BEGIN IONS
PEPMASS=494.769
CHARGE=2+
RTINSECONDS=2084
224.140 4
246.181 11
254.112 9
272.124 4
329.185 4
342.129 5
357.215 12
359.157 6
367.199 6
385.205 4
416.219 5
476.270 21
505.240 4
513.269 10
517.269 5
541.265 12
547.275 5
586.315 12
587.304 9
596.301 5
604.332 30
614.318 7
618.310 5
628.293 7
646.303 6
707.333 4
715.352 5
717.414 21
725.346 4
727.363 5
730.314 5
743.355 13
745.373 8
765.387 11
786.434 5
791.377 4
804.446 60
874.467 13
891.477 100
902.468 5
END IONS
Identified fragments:
  246.181 y2+
  254.112 b3-H2O+
  272.124 b3+
  329.185 int SLQ
  357.215 y3-H2O+
  359.157 int QTE
  367.199 b4-H2O+
  385.205 b4+
  476.270 y4+
  513.269 b5+
  586.315 y5-H2O+
  587.304 y5-NH3+
  596.301 b6-H2O+
  604.332 y5+
  614.318 b6+
  717.414 y6+
  725.346 b7-H2O+
  743.355 b7+
  786.434 y7-H2O+
  804.446 y7+
  891.477 y8+
Likeliest peptide: PSSLQTEVK
Confidence: very high
Other possibilities: none
Modifications: none | Elemental formula: C42H73N11O16 | Theoretical neutral mass: 987.5237 Da | Matched intensity: 75% | Bonds covered: 7 of 8 | Protein: Elongation factor 1-alpha (XAT740_LOCUS48104, A0A816B8C7) | Protein positions: 78-86 | Observed mass: 987.523 Da | Cleavage: one end was not made by the enzyme

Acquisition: Sampled organism(s): Adineta vaga. Conditions of this sample: material: whole animal soluble protein extract. Proteolysis was carried out with trypsin. Mass spectrometer: timsTOF Pro.